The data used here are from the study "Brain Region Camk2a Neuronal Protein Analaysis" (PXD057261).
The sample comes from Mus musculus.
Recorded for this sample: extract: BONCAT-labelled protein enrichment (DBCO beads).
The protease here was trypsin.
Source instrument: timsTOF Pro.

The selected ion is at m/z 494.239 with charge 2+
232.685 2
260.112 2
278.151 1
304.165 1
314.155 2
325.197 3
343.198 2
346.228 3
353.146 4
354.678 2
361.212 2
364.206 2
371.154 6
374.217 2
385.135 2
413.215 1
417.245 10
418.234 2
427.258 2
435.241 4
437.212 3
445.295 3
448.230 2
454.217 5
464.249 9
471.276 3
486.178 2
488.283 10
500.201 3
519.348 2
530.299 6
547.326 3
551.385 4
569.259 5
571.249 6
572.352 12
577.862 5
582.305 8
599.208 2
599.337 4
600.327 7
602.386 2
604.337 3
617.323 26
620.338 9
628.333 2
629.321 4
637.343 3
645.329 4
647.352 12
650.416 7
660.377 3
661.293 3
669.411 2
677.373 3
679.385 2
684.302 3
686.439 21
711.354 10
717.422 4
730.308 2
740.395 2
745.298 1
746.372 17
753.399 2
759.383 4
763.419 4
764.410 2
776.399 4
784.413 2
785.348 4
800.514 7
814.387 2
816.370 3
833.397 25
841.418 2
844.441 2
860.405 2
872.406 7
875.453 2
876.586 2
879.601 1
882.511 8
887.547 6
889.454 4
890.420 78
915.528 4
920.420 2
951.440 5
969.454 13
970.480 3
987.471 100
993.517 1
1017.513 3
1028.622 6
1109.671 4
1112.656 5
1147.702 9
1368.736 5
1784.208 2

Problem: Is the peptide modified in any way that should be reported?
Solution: No, none to report.

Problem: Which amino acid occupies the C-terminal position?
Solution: R = arginine.

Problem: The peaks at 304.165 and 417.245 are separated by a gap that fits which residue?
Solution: The gap comes to 113.080. The residue that fits is leucine or isoleucine (L/I), residue mass 113.084.

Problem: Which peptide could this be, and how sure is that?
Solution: PGSEEAIER, 0.99

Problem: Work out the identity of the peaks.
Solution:
mz,ion
304.165,y2
353.146,b4-H2O
371.154,b4
417.245,y3
488.283,y4
500.201,b5
617.323,y5
746.372,y6
816.370,y7-NH3
833.397,y7
872.406,y8-H2O
890.420,y8
987.471,precursor

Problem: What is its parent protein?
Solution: Kinesin-like protein KIF1A (Kif1a, P33173), residues 428 to 436.

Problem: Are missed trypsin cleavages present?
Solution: Zero missed sites.

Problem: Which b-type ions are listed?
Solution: b4 and b5.